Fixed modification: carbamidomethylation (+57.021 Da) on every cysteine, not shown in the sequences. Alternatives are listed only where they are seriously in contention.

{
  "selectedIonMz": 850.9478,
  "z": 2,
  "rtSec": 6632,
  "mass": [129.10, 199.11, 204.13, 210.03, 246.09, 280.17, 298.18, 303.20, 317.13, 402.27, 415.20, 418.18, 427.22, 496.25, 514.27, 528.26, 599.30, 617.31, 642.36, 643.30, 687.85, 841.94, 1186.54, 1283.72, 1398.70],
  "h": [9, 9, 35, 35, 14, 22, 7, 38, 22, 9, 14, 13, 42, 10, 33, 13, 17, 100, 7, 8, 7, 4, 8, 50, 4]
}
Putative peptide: MNATPEKADDLIVVGK
How sure: 0.90
PTMs: none
Formula: C73H125N19O25S
Error: -0.2 ppm
Explained intensity: 40%
Bonds covered: 7 of 15
Protein match: Ribosome maturation factor RimM (rimM, Q88MV5)
Location: 1-16
Protein's organism: Pseudomonas putida
Measured neutral mass: 1699.881 Da
Peak annotations: y1-H2O 129.10, y2 204.13, b2 246.09, y3 303.20, b3 317.13, y4 402.27, b4 418.18, y12²⁺ 642.36, precursor-H2O²⁺ 841.94, b11 1186.54, y12 1283.72, b13 1398.70

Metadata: The biological material was derived from Pseudomonas putida KT2440. Recorded for this sample: strain: PaW85 (KT2440 isogenic); material: whole cells; genotype: truA deletion; medium: M9 glucose + casamino acids; time: mid-log phase. Proteolytic enzyme: trypsin. The instrument was LTQ Orbitrap XL.